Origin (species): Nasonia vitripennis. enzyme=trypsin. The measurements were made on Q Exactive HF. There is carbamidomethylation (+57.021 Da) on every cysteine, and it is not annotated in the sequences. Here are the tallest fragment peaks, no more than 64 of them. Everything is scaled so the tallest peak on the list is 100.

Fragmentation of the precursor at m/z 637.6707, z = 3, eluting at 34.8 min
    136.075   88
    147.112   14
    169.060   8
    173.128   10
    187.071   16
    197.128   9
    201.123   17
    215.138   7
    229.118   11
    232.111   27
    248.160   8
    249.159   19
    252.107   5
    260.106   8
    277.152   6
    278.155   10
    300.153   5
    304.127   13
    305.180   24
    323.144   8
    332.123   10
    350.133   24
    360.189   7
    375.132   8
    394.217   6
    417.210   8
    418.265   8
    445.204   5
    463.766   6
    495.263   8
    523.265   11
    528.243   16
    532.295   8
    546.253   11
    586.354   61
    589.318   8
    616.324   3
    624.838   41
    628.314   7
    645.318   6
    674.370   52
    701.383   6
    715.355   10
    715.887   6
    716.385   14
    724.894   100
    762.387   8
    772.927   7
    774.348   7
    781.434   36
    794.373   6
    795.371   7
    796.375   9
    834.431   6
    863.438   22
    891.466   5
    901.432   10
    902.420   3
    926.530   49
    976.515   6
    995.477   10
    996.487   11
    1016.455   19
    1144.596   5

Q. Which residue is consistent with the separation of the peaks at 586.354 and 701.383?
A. The spacing comes out at 115.029. That corresponds to aspartate (D), residue mass 115.027.

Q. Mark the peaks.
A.
147.112  y1+ +K
248.160  y2+ +T
305.180  y3+ +G
418.265  y4+ +I
586.354  y6+ +PA
701.383  y7+ +D
926.530  y9+ +PK
463.766  y9++
532.295  y10++ +H
589.318  y11++ +N
624.838  y12++ +A
674.370  y13++ +V
724.894  y14++ +T
781.434  y15++ +L
187.071  b2+ +EG
350.133  b3+ +Y
201.123  y4-NH3++
616.324  y12-NH3++
715.887  y14-H2O++
716.385  y14-NH3++
772.927  y15-NH3++
169.060  b2-H2O+
332.123  b3-H2O+
445.204  b4-H2O+
546.253  b5-H2O+
645.318  b6-H2O+
197.128  LT-H2O internal
215.138  LT internal
249.159  YL-CO internal
252.107  NH internal
277.152  YL internal
323.144  ANH internal
136.075  imm. Y

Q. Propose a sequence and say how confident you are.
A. EGYLTVANHPKDPAIGTK (0.99)